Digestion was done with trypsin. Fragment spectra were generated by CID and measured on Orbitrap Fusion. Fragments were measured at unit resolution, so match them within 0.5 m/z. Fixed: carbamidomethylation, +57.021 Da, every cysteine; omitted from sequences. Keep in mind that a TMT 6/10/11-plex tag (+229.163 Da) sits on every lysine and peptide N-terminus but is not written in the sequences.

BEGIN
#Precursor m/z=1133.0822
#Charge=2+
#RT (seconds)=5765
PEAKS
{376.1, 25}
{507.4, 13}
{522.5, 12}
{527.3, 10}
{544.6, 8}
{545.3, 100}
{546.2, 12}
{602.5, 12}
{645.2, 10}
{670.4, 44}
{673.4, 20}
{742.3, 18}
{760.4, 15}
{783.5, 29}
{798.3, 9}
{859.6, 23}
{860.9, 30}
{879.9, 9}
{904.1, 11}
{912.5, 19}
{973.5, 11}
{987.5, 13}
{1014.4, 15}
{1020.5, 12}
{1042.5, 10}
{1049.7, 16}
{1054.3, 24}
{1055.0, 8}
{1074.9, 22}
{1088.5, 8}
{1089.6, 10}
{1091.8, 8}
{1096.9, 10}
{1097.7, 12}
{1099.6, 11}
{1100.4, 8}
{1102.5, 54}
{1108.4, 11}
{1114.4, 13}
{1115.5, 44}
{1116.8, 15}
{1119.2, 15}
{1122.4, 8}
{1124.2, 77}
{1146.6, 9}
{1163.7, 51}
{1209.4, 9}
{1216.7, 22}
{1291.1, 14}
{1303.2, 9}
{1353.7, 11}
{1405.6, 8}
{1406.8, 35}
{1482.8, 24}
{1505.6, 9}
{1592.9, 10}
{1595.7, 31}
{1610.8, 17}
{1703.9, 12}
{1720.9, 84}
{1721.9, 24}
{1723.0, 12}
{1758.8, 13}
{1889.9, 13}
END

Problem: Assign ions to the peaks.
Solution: y1 (376.1), y2 (507.4), y3 (670.4), y4 (783.5), y5 (912.5), y6 (1049.7), y7 (1163.7), y9 (1406.8), y10 (1505.6), y11 (1592.9), y13 (1720.9), y13²⁺ (860.9), b3 (545.3), b4 (602.5), b5 (673.4), b6 (760.4), b7 (859.6), b8 (973.5), b9 (1102.5), b10 (1216.7), b11 (1353.7), b12 (1482.8), b13 (1595.7), b14 (1758.8), b15 (1889.9), y7-NH3 (1146.6), b3-H2O (527.3), b6-H2O (742.3), precursor-H2O²⁺ (1124.2), b3 M+1 (546.2), y13 M+1 (1721.9)

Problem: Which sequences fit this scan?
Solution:
1. SLDGASVNENHEIYMK (near certain)

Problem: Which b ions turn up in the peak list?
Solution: b3, b4, b5, b6, b7, b8, b9, b10, b11, b12, b13, b14 and b15.